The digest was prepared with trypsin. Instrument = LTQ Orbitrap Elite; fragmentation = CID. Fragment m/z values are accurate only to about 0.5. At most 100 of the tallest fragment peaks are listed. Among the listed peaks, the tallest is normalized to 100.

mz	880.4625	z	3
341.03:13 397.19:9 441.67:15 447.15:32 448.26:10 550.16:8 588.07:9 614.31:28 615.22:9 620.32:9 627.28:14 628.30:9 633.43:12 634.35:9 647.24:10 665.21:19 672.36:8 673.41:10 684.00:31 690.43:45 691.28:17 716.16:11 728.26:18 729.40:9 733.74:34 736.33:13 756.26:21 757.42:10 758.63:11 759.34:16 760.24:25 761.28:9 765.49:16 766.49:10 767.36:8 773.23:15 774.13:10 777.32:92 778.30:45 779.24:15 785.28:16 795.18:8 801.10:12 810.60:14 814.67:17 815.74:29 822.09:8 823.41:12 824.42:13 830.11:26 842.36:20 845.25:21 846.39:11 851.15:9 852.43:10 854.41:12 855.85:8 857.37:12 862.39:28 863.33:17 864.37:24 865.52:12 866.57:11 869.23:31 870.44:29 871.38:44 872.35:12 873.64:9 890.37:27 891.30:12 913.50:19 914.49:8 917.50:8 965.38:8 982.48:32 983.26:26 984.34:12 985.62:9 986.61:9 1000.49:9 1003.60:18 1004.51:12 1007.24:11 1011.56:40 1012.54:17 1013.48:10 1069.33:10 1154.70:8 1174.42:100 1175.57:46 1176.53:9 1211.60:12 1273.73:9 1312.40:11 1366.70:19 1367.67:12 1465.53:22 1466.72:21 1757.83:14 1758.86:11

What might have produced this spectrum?
VADVIESQAPDKLVYEPGNPLADAK - 99%

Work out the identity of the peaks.
614.31 is y6; 728.26 is y7; 785.28 is y8; 441.67 is y9(2+); 1011.56 is y10; 1174.42 is y11; 1273.73 is y12; 815.74 is y15(2+); 1007.24 is y19(2+); 842.36 is b8; 913.50 is b9; 1366.70 is b13; 684.00 is b13(2+); 1465.53 is b14; 733.74 is b14(2+); 1757.83 is b16; 1211.60 is b23(2+); 855.85 is y16-NH3(2+); 824.42 is b8-H2O; 982.48 is a10; 627.28 is b6 or b12(2+); 864.37 is y9-H2O or y16(2+); 615.22 is y6 M+1; 729.40 is y7 M+1; 914.49 is b9 M+1; 1012.54 is y10 M+1; 1175.57 is y11 M+1; 1367.67 is b13 M+1; 1466.72 is b14 M+1; 1758.86 is b16 M+1

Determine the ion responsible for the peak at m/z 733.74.
Peak at m/z 733.74, assigned b14(2+): the first 14 residues (VADVIESQAPDKLV), charge 2+.